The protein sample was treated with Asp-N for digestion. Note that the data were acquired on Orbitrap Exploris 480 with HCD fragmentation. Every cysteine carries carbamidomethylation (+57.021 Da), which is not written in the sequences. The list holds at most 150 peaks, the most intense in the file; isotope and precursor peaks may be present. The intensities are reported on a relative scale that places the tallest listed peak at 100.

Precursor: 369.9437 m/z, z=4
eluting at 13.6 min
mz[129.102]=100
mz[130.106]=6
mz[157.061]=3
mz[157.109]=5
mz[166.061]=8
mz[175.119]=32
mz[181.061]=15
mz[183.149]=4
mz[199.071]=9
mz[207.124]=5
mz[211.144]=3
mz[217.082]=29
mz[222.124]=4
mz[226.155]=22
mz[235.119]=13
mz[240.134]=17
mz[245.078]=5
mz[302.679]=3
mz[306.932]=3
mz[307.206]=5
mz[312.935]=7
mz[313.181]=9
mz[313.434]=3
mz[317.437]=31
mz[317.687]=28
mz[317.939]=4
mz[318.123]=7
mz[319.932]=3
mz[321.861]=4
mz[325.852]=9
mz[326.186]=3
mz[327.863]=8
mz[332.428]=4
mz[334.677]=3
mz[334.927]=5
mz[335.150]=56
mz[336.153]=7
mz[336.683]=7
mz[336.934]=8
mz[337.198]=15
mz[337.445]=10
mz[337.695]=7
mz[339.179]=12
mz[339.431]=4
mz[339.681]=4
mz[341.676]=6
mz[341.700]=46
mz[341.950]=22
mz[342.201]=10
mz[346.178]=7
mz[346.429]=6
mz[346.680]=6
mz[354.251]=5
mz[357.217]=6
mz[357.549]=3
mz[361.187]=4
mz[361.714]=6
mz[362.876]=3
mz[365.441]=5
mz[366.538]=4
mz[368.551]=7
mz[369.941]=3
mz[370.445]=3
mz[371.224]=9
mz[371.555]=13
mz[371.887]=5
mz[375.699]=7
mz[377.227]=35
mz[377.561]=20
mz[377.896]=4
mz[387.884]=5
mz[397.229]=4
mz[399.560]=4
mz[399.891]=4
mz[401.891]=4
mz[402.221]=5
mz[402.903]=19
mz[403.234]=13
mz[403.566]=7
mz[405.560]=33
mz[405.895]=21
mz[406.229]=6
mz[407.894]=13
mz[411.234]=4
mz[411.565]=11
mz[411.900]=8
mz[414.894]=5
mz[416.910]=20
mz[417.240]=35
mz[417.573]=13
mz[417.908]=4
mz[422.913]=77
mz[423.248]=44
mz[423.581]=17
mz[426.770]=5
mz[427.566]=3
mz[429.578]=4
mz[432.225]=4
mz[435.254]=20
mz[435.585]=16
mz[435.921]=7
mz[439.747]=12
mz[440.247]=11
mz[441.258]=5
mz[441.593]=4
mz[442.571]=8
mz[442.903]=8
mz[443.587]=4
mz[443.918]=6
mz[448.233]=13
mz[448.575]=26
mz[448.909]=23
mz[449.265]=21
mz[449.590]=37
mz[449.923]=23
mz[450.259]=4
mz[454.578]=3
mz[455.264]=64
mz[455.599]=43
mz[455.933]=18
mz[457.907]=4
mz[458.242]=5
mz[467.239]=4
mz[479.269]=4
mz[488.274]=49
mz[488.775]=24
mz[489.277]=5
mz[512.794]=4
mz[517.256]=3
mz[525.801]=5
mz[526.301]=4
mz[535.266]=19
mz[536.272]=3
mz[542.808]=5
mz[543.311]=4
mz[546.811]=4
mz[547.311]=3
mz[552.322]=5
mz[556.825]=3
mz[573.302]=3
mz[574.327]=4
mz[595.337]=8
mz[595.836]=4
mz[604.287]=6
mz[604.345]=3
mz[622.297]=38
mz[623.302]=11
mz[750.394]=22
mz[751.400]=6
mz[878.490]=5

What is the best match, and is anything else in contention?
DEEKPKKSSLCR
Probability: 0.99
Other contenders: none found

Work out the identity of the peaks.
y1-H2O = 157.109, y1 = 175.119, a2 = 217.082, b2 = 245.078, y2-NH3 = 318.123, y8 3+ = 325.852, y8 3+ M+1 = 326.186, y2 = 335.150, y2 M+1 = 336.153, internal-KPK = 354.251, precursor-H2O 4+ = 365.441, precursor 4+ = 369.941, y6 2+ = 375.699, y10 3+ = 411.565, y10 3+ M+1 = 411.900, y7 2+ = 439.747, y7 2+ M+1 = 440.247, y3 = 448.233, y11 3+ = 454.578, y8-H2O 2+ = 479.269, y8 2+ = 488.274, y8 2+ M+1 = 488.775, y8 2+ M+2 = 489.277, y4-H2O = 517.256, y4 = 535.266, y4 M+1 = 536.272, y9 2+ = 552.322, y5-H2O = 604.287, y5 = 622.297, y5 M+1 = 623.302, y6 = 750.394, y6 M+1 = 751.400, y7 = 878.490

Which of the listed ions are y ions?
y1, y2, y3, y4, y5, y6, y7, y8, y9, y10 and y11.

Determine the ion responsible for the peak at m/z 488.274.
The peak at m/z 488.274 comes from y8 2+, that is, the last 8 residues (PKKSSLCR), charge 2+.